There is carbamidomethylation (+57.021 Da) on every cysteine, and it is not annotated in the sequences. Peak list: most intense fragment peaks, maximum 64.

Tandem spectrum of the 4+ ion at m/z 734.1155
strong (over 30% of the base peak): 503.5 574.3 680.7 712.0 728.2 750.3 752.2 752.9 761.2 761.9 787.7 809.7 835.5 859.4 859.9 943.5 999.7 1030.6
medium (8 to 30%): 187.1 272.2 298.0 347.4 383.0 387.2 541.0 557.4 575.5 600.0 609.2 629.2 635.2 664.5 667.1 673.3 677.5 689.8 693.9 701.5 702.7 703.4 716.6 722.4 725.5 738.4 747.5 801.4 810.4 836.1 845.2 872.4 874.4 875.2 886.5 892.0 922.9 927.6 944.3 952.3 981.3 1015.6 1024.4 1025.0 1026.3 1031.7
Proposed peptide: CHGWVLGEHGDSSVPVWSGVNVAGVSLK
Match confidence: near certain
Elemental formula: C130H197N37O39S
Marked peaks: b2 at 298.0, y3 at 347.4, y5 at 503.5, y6-NH3 at 557.4, y6 at 574.3, y6 M+1 at 575.5, y7 at 673.3, b13++ at 712.0, b20+++ at 716.6, b14++ at 761.2, b22+++ or y8 at 787.7, b15++ at 809.7, b7 at 810.4, b16++ at 859.4, y9 at 886.5, y10 at 943.5, y10 M+1 at 944.3, b17++ at 952.3, b19-H2O++ at 1015.6, b19++ at 1024.4, y11 at 1030.6, y11 M+1 at 1031.7

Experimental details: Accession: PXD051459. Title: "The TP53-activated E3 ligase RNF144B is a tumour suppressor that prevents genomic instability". Taxonomy: Mus musculus. The study asks which proteins the TP53 target E3 ubiquitin ligase RNF144B controls during suppression of transformation. Oncogene-expressing (E1A and HRas G12V) mouse embryonic fibroblasts carrying a control shRNA against Renilla luciferase or an shRNA against Rnf144b were compared by label-free steady-state proteomics in three biological replicates each. Sample conditions: material: oncogene-expressing (E1A, HRas G12V) mouse embryonic fibroblasts; genotype: Rnf144b knockdown (shRNA); medium: DMEM with 10% FBS. The sample was digested using trypsin. For these measurements the instrument was Orbitrap Eclipse and fragmentation was done by HCD. Low-resolution MS/MS; allow 0.5 m/z on fragment masses.